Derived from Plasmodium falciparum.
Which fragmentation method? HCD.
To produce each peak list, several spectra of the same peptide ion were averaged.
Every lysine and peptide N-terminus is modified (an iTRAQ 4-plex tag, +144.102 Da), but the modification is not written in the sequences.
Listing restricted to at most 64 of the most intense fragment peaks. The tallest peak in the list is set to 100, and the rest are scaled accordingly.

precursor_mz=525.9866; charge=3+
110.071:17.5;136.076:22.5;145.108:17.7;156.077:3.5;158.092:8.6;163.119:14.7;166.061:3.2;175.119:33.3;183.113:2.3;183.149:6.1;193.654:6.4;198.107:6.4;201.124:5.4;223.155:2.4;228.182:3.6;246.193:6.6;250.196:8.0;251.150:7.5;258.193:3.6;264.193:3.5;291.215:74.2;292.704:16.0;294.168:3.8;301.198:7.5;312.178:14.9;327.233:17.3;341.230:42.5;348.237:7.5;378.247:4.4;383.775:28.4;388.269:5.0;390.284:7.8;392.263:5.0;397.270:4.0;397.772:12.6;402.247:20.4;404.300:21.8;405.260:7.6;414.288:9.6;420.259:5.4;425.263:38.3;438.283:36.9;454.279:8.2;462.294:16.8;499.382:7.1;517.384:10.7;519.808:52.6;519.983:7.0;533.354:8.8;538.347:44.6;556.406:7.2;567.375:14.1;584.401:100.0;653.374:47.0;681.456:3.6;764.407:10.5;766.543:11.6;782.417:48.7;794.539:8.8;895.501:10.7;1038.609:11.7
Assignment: RLLGPIEDILHR
Confidence in the match: 99%
Chemical formula: C68[13C]3H122N21[15N]O18
Monoisotopic mass: 1574.9378 Da
Explained intensity: 62%
Backbone bonds with an ion: 9 of 11
Ion assignments:
mz,ion
110.071,imm(H)
145.108,whole tag
158.092,y1-NH3
175.119,y1
223.155,int LH-CO
251.150,int LH
264.193,b3²⁺
292.704,b4²⁺
294.168,y2-H2O
312.178,y2
341.230,b5²⁺
397.270,b2-NH3
397.772,b6²⁺
425.263,y3
462.294,b7²⁺
499.382,a3
519.808,b8²⁺
519.983,parent-H2O³⁺
538.347,y4
556.406,a4
567.375,b4-NH3
584.401,b4
653.374,y5
681.456,b5
764.407,y6-H2O
766.543,a6
782.417,y6
794.539,b6
895.501,y7
1038.609,b8